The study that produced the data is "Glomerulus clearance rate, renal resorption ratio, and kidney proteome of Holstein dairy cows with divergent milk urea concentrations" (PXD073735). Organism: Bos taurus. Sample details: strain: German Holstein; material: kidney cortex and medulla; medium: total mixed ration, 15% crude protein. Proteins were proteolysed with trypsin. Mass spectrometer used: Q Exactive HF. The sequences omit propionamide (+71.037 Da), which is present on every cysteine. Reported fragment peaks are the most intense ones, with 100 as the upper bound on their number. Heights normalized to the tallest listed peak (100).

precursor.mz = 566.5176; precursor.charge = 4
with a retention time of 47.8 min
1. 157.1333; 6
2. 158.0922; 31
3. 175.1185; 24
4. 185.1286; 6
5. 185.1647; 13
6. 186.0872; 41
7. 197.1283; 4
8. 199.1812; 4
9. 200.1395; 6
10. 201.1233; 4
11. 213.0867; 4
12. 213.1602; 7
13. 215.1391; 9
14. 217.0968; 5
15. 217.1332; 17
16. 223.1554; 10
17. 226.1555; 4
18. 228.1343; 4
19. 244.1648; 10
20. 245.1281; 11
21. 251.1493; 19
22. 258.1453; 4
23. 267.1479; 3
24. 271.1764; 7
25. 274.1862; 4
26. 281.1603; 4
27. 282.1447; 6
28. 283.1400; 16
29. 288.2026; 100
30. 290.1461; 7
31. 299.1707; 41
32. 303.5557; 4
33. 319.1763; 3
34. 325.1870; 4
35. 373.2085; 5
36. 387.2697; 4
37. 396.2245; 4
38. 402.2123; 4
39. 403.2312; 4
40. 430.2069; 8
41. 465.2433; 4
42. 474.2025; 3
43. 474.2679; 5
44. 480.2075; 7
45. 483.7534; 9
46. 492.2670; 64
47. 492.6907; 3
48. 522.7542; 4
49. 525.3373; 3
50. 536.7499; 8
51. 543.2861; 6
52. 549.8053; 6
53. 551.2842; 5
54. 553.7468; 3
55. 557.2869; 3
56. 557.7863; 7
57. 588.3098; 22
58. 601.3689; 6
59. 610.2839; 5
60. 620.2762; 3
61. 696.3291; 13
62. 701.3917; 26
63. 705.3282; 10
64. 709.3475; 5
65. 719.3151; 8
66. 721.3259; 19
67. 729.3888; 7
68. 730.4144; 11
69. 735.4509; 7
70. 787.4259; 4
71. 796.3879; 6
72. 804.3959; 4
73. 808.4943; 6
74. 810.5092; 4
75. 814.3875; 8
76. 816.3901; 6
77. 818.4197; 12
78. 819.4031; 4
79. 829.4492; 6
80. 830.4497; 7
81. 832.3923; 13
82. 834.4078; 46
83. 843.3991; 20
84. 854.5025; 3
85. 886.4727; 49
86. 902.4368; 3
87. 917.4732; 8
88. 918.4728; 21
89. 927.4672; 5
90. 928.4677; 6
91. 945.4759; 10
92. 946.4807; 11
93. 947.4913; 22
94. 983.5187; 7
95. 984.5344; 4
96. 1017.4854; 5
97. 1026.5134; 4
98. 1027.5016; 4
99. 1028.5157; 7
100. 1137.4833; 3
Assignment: TKHNEMM(ox)AIFFTSGTSGYPK (confidence 55%) or TKHNEM(ox)MAIFFTSGTSGYPK (confidence 35%)
Localization is not certain.
What each peak is for the leading candidate: y2-H2O+ = 226.1555, y2+ = 244.1648, b8++ = 480.2075, y10++ = 522.7542, b9++ = 536.7499, y5+ = 551.2842, b5+ = 610.2839, y7+ = 709.3475, y19+++ = 721.3259, y8+ = 796.3879
Likely also present: FPGQLNADLR [z=2] - y1+ = 175.1185, b2+ = 245.1281, y2+ = 288.2026, y3+ = 403.2312, b4+ = 430.2069, y4+ = 474.2679, y5+ = 588.3098, y6+ = 701.3917, y7+ = 829.4492, b8+ = 843.3991, y8+ = 886.4727